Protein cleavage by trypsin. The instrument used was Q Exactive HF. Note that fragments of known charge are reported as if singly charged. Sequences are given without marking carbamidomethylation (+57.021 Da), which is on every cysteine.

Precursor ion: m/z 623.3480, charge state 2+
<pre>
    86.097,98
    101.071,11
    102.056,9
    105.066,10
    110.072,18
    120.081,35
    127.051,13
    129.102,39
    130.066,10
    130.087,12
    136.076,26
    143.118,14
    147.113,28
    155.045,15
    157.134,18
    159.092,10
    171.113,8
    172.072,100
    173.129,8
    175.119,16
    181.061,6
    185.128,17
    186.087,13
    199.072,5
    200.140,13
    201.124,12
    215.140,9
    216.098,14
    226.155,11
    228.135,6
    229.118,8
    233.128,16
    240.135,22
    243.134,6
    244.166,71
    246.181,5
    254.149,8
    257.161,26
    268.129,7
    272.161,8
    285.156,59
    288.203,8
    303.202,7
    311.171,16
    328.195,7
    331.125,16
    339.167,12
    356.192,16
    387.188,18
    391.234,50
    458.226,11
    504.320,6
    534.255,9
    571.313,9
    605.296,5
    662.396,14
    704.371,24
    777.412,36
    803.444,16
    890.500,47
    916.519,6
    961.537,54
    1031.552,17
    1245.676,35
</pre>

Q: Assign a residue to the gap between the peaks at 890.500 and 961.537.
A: Delta = 71.037; match: alanine (A) (residue mass 71.037).

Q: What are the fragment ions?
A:
| m/z | ion |
|---|---|
| 147.113 | y(1) +K |
| 244.166 | y(2) +P |
| 391.234 | y(3) +F |
| 504.320 | y(4) +I |
| 777.412 | y(7) +DSA |
| 890.500 | y(8) +L |
| 961.537 | y(9) +A |
| 172.072 | b(2) +GN |
| 285.156 | b(3) +I |
| 356.192 | b(4) +A |
| 129.102 | y(1)-H2O |
| 130.087 | y(1)-NH3 |
| 226.155 | y(2)-H2O |
| 155.045 | b(2)-NH3 |
| 268.129 | b(3)-NH3 |
| 339.167 | b(4)-NH3 |
| 257.161 | a(3) |
| 157.134 | internal IA-CO |
| 185.128 | internal IA |
| 200.140 | internal NI-CO |
| 201.124 | internal LD-CO |
| 228.135 | internal NI |
| 229.118 | internal LD |
| 254.149 | internal SAI-H2O |
| 272.161 | internal SAI |
| 387.188 | internal ALDS |
| 86.097 | L/I immonium |
| 120.081 | F immonium |

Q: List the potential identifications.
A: GNIALDSAIFPK (confidence 0.99)

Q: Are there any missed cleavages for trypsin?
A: No.